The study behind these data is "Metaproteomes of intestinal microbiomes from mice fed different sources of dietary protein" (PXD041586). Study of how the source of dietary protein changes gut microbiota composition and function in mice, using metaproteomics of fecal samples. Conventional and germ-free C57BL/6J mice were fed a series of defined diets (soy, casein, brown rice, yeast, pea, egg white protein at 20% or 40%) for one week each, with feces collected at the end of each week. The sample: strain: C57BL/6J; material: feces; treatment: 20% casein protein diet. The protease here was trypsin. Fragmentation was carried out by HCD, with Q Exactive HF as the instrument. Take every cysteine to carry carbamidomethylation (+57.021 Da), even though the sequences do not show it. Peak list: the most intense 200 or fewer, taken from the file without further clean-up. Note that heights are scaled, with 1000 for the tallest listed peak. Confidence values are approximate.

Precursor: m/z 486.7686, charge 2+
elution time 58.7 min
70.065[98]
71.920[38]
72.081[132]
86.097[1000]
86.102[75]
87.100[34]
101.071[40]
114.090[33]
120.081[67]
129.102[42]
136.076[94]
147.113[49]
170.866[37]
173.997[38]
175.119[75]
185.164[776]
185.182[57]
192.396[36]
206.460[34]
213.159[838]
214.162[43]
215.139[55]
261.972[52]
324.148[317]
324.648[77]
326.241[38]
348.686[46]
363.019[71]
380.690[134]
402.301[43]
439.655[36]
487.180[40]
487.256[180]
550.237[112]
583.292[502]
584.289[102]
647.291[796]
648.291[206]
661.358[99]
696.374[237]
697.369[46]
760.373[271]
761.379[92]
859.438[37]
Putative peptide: IVLPNM[+15.9949]NR
Estimated confidence: very high, 98%
Not ruled out: none in contention
Modified residues: oxidation on M6 | Chemical formula: C41H73N13O12S | Theoretical neutral mass: 971.5222 Da | Precursor error: +0.4 ppm | Intensity explained: 80% | Bonds covered: 5 of 7 | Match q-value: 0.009 | Observed mass: 971.523 Da | Order taken from the database: N5-N7
What each peak is:
70.065: immonium P
72.081: immonium V
86.097: immonium L/I
87.100: immonium L/I iso1
175.119: y1
185.164: a2
213.159: b2
214.162: b2 iso1
324.148: y5(2+)
324.648: y5(2+) iso1
326.241: b3
380.690: y6(2+)
550.237: y4
583.292: y5-CH4SO
647.291: y5
648.291: y5 iso1
696.374: y6-CH4SO
760.373: y6
761.379: y6 iso1
859.438: y7